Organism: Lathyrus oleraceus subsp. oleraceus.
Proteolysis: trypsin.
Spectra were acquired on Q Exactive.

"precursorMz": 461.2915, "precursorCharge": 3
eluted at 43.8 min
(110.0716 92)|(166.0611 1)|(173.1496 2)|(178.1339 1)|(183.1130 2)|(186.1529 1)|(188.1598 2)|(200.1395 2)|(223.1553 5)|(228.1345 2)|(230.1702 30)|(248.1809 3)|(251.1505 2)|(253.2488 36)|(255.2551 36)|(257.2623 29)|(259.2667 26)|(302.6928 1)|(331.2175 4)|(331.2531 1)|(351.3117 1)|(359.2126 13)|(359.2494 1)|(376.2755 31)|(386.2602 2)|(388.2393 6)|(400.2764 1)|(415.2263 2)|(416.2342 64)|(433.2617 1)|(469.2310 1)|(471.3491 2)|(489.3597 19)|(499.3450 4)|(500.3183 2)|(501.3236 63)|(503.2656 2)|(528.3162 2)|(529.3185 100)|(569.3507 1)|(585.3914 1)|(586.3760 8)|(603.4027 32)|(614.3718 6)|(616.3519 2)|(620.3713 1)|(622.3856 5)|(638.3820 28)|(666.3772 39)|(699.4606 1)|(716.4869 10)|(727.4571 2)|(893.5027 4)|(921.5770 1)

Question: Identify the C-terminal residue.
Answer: Lysine, symbol K.

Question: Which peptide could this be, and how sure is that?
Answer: (+229.16)-EGIHINLK(+229.16)
Reliability: high

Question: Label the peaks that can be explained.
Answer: b(3) 529.3185 | H immonium 110.0716 | b(2) 416.2342 | a(3) 501.3236 | b(4) 666.3772 | y(3) 603.4027 | y(1) 376.2755 | cleaved tag 230.1702 | a(4) 638.3820 | y(2) 489.3597 | b(1) 359.2126 | y(4) 716.4869 | y(3)-NH3 586.3760 | a(2) 388.2393 | IH-CO internal 223.1553 | b(6) 893.5027 | a(1) 331.2175 | IN-CO internal 200.1395 | IN internal 228.1345 | IH internal 251.1505 | y(2)-H2O 471.3491 | y(4)-NH3 699.4606 | y(1)-NH3 359.2494 | y(3)-H2O 585.3914

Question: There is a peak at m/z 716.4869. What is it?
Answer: m/z 716.4869 = y(4); the last 4 residues (INLK), charge 1+.

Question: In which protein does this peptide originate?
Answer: Serine carboxypeptidase-like (Q41005, Pisum sativum), residues 25 to 32; number of other genes with the same peptide: 3.

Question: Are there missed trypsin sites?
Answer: The peptide contains none.

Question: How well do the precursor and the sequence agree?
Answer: By calculation the m/z is 461.2904, which means an error of +2.3 ppm.